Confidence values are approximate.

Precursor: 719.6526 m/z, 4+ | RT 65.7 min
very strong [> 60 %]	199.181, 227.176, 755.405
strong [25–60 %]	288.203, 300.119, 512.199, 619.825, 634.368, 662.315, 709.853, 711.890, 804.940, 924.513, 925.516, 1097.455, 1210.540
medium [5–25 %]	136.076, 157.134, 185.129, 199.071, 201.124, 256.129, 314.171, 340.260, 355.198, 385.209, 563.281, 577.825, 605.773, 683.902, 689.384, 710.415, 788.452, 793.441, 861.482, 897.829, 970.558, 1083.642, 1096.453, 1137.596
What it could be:
* LAEALTKEGIQLVSGGTDNHLILVDLR (prob. 90%)
Mods: none
Theoretical neutral mass: 2874.5815 Da
Precursor mass error: -0.1 ppm
Explained intensity: 56%
Backbone bonds with an ion: 10 of 26
Measured neutral mass: 2874.581 Da
Fragment annotation:
288.203 → y2
711.890 → y13(2+)
755.405 → y14(2+)
804.940 → y15(2+)
861.482 → y16(2+)
925.516 → y17(2+)
793.441 → y22(3+)
897.829 → y25(3+)
185.129 → b2
314.171 → b3
385.209 → b4
577.825 → b11(2+)
634.368 → b12(2+)
683.902 → b13(2+)
710.415 → b7-NH3
157.134 → a2
199.181 → int LI-CO
227.176 → int LI
340.260 → int LIL

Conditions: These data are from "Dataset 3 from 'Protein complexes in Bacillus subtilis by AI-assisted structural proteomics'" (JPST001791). The specimen is from Bacillus subtilis subsp. subtilis str. 168. In-cell crosslinking mass spectrometry with the cleavable crosslinker DSSO was used to map protein-protein interactions in Bacillus subtilis. For this dataset the soluble proteome of crosslinked cells was separated by protein size exclusion chromatography into pools, each digested, with crosslinked peptides enriched and fractionated by cation exchange and peptide size exclusion chromatography before LC-MS; results were used to validate AlphaFold-Multimer models. Recorded for this sample: strain: 168; material: cells, soluble proteome; treatment: in-cell crosslinking with DSSO; extract: crosslinked peptides enriched by cation exchange and size exclusion chromatography. Enzyme used for proteolysis: trypsin. The data come from Orbitrap Fusion Lumos.